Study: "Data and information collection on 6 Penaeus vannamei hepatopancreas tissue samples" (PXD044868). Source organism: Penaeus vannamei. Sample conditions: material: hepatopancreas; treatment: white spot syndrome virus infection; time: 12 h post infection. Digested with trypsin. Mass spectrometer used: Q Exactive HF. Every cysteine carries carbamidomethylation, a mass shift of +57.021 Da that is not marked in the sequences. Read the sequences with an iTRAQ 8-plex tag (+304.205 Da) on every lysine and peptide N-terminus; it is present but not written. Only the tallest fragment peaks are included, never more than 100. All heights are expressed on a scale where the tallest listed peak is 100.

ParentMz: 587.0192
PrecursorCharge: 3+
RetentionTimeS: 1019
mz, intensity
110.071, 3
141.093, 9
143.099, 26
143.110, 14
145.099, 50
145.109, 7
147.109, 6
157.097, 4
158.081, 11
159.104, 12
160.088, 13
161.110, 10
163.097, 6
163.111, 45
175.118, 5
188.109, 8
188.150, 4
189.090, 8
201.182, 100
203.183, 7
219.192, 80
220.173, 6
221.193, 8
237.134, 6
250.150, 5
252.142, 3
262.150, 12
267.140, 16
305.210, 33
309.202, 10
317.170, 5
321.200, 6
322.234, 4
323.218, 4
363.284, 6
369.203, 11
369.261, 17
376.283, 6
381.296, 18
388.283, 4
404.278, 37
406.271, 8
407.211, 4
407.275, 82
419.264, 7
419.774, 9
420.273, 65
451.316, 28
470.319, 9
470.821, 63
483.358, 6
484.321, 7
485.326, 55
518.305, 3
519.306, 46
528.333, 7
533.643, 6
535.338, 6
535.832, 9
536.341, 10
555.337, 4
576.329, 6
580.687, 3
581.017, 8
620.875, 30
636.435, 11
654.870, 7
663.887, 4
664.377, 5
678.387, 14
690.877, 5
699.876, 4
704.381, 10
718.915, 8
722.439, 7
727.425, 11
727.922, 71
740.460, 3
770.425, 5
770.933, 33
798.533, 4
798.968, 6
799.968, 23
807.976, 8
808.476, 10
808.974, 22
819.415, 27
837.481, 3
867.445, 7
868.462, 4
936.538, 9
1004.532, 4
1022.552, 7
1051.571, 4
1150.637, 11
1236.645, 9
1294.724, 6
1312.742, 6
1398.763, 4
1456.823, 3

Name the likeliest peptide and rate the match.
VDGQN[+0.9840]GKK [near certain, 99%]

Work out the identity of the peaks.
305.210: cleaved tag | 376.283: a1 | 404.278: b1 | 451.316: y1 | 470.821: y3^2+ | 519.306: b2 | 528.333: y4^2+ | 576.329: b3 | 581.017: parent-H2O^3+ | 620.875: y6^2+ | 654.870: b7^2+ | 678.387: y7^2+ | 704.381: b4 | 819.415: b5

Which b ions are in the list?
b1, b2, b3, b4, b5 and b7.

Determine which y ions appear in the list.
y1, y3, y4, y6 and y7.

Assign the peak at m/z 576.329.
Assignment for m/z 576.329: b3, i.e. the first 3 residues (VDG), charge 1+.

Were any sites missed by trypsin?
1 missed: after K7.